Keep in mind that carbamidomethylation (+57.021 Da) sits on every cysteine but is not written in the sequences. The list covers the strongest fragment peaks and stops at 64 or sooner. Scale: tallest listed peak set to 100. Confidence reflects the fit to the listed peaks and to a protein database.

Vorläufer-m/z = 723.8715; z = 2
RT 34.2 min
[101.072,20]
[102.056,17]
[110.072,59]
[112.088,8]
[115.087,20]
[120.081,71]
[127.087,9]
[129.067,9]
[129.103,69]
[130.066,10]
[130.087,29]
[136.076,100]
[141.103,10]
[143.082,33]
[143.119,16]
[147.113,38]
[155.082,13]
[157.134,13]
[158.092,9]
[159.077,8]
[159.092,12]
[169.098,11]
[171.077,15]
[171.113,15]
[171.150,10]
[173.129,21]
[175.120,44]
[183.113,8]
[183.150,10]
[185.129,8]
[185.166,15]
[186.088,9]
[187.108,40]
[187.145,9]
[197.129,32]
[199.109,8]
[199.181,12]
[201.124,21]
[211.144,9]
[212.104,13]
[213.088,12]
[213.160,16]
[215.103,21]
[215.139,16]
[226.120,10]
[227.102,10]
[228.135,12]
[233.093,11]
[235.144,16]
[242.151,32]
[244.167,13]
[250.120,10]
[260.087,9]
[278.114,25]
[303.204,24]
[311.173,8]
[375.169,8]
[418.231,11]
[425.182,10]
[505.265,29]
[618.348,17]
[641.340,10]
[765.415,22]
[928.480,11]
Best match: AAVYNYFISDGVK (99%)
Modified residues: none; Calculated mass: 1445.7191 Da; Precursor error: +6.5 ppm; Intensity explained: 42%; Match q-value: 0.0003; Protein: Complement C3 (C3, P12387); Protein positions: 919-931; Protein's organism: Cavia porcellus; Observed mass: 1445.728 Da; Stretches of unproven order: Y4-N5, G11-V12
Ions assigned: 136.076 -> Y immonium, 120.081 -> F immonium, 129.103 -> y1-H2O, 147.113 -> y1, 143.082 -> b2, 242.151 -> b3, 505.265 -> y5, 130.087 -> y1-NH3, 303.204 -> y3, 765.415 -> y7, 115.087 -> a2, 618.348 -> y6, 418.231 -> y4, 928.480 -> y8, 425.182 -> int NYF, 260.087 -> int SDG

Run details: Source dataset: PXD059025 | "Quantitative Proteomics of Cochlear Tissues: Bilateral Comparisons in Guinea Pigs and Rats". Species in the dataset: Rattus norvegicus and Cavia porcellus. Sample details: run type: fraction series; material: cochlea (whole tissue); health: healthy; extract: SDS-PAGE in-gel trypsin digest; fraction: gel slice 2. The protein sample was treated with trypsin for digestion. Mass spectrometer Q Exactive, fragmentation HCD.